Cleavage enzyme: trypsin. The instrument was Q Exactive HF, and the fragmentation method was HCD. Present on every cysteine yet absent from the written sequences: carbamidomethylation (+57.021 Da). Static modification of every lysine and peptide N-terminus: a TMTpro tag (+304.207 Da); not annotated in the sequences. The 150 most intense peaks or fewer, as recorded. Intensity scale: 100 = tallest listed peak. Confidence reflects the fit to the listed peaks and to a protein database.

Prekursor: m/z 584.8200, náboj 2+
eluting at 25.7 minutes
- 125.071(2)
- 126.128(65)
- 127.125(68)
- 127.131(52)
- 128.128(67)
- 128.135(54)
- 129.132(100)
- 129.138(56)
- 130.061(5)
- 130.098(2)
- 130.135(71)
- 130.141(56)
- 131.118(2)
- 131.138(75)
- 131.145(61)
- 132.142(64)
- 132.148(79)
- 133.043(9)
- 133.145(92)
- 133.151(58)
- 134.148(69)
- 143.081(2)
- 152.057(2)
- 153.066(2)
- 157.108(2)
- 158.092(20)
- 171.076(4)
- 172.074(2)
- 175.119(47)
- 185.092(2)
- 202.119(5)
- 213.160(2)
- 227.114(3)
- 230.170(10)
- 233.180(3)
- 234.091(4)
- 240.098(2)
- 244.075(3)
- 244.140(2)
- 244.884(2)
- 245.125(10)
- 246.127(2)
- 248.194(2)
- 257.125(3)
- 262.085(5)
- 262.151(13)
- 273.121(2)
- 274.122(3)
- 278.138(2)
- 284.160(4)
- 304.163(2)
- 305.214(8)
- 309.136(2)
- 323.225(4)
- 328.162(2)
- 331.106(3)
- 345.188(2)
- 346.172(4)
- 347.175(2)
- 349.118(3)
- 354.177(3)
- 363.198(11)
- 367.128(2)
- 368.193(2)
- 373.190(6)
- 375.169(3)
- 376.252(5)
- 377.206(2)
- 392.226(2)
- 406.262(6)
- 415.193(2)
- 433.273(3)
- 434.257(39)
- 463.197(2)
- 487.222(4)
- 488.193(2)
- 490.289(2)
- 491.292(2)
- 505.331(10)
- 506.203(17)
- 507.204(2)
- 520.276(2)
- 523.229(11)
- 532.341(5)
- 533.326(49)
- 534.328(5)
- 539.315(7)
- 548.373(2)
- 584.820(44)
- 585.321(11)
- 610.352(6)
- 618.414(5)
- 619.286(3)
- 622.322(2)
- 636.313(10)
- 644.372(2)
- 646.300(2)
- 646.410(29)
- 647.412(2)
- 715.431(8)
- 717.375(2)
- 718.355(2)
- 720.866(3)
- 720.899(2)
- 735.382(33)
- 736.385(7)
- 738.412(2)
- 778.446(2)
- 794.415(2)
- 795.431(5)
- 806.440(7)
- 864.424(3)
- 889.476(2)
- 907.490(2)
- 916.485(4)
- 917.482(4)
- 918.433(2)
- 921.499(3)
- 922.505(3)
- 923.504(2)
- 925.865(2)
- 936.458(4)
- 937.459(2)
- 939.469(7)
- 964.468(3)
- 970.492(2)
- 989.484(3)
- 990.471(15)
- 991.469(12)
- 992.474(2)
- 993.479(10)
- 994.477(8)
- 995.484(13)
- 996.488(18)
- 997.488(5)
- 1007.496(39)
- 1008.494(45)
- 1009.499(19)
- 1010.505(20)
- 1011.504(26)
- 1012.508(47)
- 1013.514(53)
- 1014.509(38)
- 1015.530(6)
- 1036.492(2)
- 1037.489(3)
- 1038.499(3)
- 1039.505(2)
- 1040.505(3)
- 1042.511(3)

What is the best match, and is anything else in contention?
EVICTSR
Certainty: 99%

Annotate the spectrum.
126.13 is reporter ion | 127.13 is reporter ion | 127.13 is reporter ion | 128.13 is reporter ion | 128.14 is reporter ion | 129.13 is reporter ion | 129.14 is reporter ion | 130.14 is reporter ion | 130.14 is reporter ion | 131.14 is reporter ion | 131.15 is reporter ion | 132.14 is reporter ion | 132.15 is reporter ion | 133.04 is C(cam) immonium | 133.15 is reporter ion | 133.15 is reporter ion | 134.15 is reporter ion | 157.11 is y1-H2O | 158.09 is y1-NH3 | 175.12 is y1 | 244.14 is y2-H2O | 245.13 is y2-NH3 | 246.13 is y2-NH3 isotope | 262.15 is y2 | 305.21 is tag ion | 331.11 is int CTS-H2O | 345.19 is y3-H2O | 346.17 is y3-NH3 | 349.12 is int CTS | 363.20 is y3 | 368.19 is y6 2+ | 373.19 is int VIC | 375.17 is int ICT | 406.26 is a1 | 434.26 is b1 | 505.33 is a2 | 506.20 is y4-NH3 | 507.20 is y4-NH3 isotope | 523.23 is y4 | 533.33 is b2 | 534.33 is b2 isotope | 584.82 is precursor 2+ | 585.32 is precursor 2+ isotope | 618.41 is a3 | 619.29 is y5-NH3 | 636.31 is y5 | 646.41 is b3 | 647.41 is b3 isotope | 717.38 is y6-H2O | 718.36 is y6-NH3 | 735.38 is y6 | 736.39 is y6 isotope | 778.45 is a4 | 806.44 is b4 | 889.48 is b5-H2O | 907.49 is b5

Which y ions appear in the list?
y1, y2, y3, y4, y5 and y6.

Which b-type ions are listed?
b1, b2, b3, b4 and b5.